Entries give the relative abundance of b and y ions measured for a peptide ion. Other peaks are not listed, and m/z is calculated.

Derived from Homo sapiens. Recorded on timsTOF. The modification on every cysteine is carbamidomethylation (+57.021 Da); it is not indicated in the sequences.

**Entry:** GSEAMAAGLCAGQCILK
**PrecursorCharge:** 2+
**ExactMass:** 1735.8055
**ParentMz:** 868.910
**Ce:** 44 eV
peak_mz   RA        Ion
=============================
274.103   641       b3
345.140   983       b4
373.281   315       y3
476.181   481       b5
533.312   267       y4
547.218   256       b6
618.255   171       b7
661.370   513       y5
675.277   379       b8
718.392   999       y6
788.361   839       b9
789.429   320       y7
948.391   417       b10
949.459   726       y8
1019.428  219       b11
1062.543  305       y9
1076.450  315       b12
1119.565  556       y10
1190.602  390       y11
1261.639  711       y12
1392.680  401       y13
1590.707  166       b16

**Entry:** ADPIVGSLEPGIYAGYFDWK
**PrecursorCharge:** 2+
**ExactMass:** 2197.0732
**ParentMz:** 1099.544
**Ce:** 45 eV
peak_mz   RA        Ion
=============================
284.124   999       b3
397.208   468       b4
448.219   224       y3
496.277   414       b5
553.298   585       b6
595.287   492       y4
640.330   366       b7
753.414   268       b8
758.351   297       y5
815.372   278       y6
882.457   755       b9
886.409   317       y7
1049.473  214       y8
1149.615  292       b12
1219.578  302       y10
1316.631  380       y11
1383.715  166       b14
1445.674  253       y12
1558.758  180       y13

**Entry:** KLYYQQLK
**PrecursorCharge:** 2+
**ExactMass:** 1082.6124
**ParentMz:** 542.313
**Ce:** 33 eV
peak_mz   RA        Ion
=============================
242.186   180       b2
260.197   149       y2
388.255   324       y3
405.250   514       b3
516.314   149       y4
568.313   290       b4
679.377   303       y5
696.372   101       b5
824.430   235       b6
842.441   999       y6
937.514   106       b7
955.525   728       y7

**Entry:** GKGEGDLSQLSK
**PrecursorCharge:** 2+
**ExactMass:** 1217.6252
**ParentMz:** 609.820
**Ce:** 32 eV
peak_mz   RA        Ion
=============================
234.145   650       y2
243.145   300       b3
429.209   999       b5
475.287   634       y4
544.236   552       b6
562.320   406       y5
657.320   625       b7
675.404   560       y6
744.352   593       b8
847.452   779       y8
872.411   260       b9
976.495   374       y9
985.495   666       b10
1033.516  390       y10
1072.527  349       b11

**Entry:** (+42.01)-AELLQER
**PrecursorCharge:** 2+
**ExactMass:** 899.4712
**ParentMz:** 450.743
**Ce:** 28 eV
peak_mz   RA        Ion
=============================
243.098   135       b2
304.162   199       y2
432.220   476       y3
545.304   999       y4
658.388   196       y5
787.431   142       y6

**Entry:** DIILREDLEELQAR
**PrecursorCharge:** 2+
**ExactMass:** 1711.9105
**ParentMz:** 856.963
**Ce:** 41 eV
peak_mz   RA        Ion
=============================
487.299   177       y4
616.341   577       y5
745.384   346       y6
855.457   461       b7
858.468   999       y7
1102.537  676       y9
1226.626  177       b10

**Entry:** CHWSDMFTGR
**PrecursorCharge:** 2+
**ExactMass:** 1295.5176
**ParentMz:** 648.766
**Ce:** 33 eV
peak_mz   RA        Ion
=============================
298.097   999       b2
333.188   328       y3
484.176   219       b3
571.208   169       b4
611.297   371       y5
686.235   212       b5
726.324   247       y6
813.356   425       y7
999.435   627       y8

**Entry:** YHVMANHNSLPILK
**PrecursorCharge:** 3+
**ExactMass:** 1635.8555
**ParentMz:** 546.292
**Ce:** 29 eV
peak_mz   RA        Ion
=============================
260.197   285       y2
301.130   663       b2
400.198   340       b3
461.279   434       y8(2+)
470.334   366       y4
484.214   634       b8(2+)
518.301   489       y9(2+)
527.730   999       b9(2+)
584.272   565       b10(2+)
602.276   179       b5
619.340   578       y11(2+)
632.798   515       b11(2+)
668.874   497       y12(2+)
670.450   221       y6
689.340   553       b12(2+)
716.318   98        b6
737.403   315       y13(2+)
784.493   225       y7
853.377   412       b7
1106.632  191       y10
1167.536  166       b10
1377.673  217       b12

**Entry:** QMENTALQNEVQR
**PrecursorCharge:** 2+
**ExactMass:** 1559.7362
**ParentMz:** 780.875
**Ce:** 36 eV
peak_mz   RA        Ion
=============================
260.106   343       b2
303.178   999       y2
389.149   490       b3
402.246   815       y3
531.289   405       y4
604.240   264       b5
645.331   680       y5
675.277   355       b6
773.390   417       y6
788.361   650       b7
886.474   582       y7
916.419   306       b8
957.511   313       y8
1058.559  355       y9
1172.602  380       y10
1301.644  496       y11

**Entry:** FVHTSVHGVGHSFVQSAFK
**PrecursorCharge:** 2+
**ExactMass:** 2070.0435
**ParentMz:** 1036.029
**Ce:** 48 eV
peak_mz   RA        Ion
=============================
294.181   999       y2
384.203   861       b3
452.250   617       y4
485.251   584       b4
580.309   584       y5
671.351   457       b6
808.410   478       b7
826.446   489       y7
865.432   617       b8
964.500   372       b9
1021.521  457       b10
1050.537  531       y9
1107.558  893       y10
1158.580  393       b11
1245.612  361       b12
1263.648  701       y12
1392.681  319       b13
1400.707  393       y13